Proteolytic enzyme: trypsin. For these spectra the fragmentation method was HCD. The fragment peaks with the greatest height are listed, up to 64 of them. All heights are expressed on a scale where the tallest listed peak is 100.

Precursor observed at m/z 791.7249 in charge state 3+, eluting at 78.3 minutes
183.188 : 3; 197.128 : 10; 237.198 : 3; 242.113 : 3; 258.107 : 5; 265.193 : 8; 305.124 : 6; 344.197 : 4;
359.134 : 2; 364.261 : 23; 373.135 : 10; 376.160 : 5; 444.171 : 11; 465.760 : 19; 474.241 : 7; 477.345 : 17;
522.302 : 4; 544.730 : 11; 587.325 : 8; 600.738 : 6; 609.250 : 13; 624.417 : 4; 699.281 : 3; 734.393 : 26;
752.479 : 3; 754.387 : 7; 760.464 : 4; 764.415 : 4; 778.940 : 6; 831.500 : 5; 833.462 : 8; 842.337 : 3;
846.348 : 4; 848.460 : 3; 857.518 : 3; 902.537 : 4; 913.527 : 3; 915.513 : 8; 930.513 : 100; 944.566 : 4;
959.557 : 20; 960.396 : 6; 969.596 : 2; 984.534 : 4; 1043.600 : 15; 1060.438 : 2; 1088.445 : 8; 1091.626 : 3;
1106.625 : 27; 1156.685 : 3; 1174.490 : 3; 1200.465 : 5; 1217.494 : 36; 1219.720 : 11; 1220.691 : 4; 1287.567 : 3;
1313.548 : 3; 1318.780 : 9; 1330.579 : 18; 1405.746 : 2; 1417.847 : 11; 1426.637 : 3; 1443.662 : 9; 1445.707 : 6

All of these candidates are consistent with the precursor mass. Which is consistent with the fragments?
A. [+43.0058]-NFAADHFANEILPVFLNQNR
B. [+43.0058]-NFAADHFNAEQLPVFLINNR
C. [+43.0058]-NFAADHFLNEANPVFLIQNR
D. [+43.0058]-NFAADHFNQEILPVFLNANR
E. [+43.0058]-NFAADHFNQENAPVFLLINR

D
Looking at matched b and y ions, we get 5 for A, 6 for B, 5 for C, 21 for D and 11 for E.

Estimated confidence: 99%
Annotated peaks: y4 (474.241), y5 (587.325), y6 (734.393), y7 (833.462), y8 (930.513), y8^2 (465.760), y9 (1043.600), y9^2 (522.302), y10 (1156.685), y13^2 (764.415), b2 (305.124), b3 (376.160), b6 (699.281), b7 (846.348), b8 (960.396), b9 (1088.445), b9^2 (544.730), b10 (1217.494), b10^2 (609.250), b11 (1330.579), b12 (1443.662), b3-NH3 (359.134), b10-NH3 (1200.465), b10-NH3^2 (600.738), b11-NH3 (1313.548), b12-NH3 (1426.637), int PV (197.128), int QE (258.107), int PVF (344.197)